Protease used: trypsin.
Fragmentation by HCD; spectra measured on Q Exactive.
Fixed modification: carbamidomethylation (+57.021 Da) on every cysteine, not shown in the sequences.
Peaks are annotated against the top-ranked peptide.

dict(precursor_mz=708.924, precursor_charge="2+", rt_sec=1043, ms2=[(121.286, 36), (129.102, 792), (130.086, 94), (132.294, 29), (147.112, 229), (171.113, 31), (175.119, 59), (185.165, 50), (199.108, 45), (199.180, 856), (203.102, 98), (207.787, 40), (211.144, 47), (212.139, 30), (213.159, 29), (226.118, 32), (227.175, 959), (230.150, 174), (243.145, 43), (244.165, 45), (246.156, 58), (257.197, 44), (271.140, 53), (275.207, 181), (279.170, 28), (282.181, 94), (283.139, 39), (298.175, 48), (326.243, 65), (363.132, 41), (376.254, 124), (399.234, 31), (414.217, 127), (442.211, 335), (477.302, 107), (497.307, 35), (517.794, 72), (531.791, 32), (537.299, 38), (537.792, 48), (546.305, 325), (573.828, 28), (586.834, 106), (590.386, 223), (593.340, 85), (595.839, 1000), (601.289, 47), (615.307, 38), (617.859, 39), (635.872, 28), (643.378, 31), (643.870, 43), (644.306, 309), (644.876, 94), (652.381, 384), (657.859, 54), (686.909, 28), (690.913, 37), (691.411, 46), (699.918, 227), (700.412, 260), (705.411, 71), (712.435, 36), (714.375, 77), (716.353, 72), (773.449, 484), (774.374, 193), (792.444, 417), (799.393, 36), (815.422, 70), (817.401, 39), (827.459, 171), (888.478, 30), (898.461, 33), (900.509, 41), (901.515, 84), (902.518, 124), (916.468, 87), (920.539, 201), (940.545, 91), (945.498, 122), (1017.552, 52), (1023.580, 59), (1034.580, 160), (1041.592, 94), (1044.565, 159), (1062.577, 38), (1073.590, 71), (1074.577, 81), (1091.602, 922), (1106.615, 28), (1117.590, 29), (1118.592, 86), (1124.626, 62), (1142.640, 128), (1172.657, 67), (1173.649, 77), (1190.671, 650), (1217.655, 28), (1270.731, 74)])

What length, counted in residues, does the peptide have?
Its length is 13 residues.

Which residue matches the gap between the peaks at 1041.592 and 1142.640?
They sit 101.048 apart, and that matches threonine (T) (residue mass 101.048).

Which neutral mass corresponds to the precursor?
1415.833 Da, the result of (m/z minus 1.00728) times 2.

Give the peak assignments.
147.112 (y1) | 275.207 (y2) | 376.254 (y3) | 477.302 (y4) | 590.386 (y5) | 705.411 (y6) | 792.444 (y7) | 920.539 (y8) | 1034.580 (y9) | 517.794 (y9^2) | 1091.602 (y10) | 546.305 (y10^2) | 1190.671 (y11) | 595.839 (y11^2) | 652.381 (y12^2) | 227.175 (b2) | 326.243 (b3) | 497.307 (b5) | 712.435 (b7) | 827.459 (b8) | 940.545 (b9) | 1041.592 (b10) | 1142.640 (b11) | 1270.731 (b12) | 635.872 (b12^2) | 129.102 (y1-H2O) | 130.086 (y1-NH3) | 257.197 (y2-H2O) | 1017.552 (y9-NH3) | 1073.590 (y10-H2O) | 1074.577 (y10-NH3) | 537.299 (y10-H2O^2) | 537.792 (y10-NH3^2) | 1172.657 (y11-H2O) | 1173.649 (y11-NH3) | 586.834 (y11-H2O^2) | 643.378 (y12-H2O^2) | 643.870 (y12-NH3^2) | 1023.580 (b10-H2O) | 1124.626 (b11-H2O) | 199.180 (a2) | 699.918 (precursor-H2O^2) | 700.412 (precursor-NH3^2) | 185.165 (int. LV-CO) | 203.102 (int. TT) | 212.139 (int. TK-H2O) | 213.159 (int. LV) | 230.150 (int. TK) | 243.145 (int. NK) | 271.140 (int. VGN) | 399.234 (int. VGNK)

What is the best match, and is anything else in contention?
LLVGNKSDLTTKK (99%)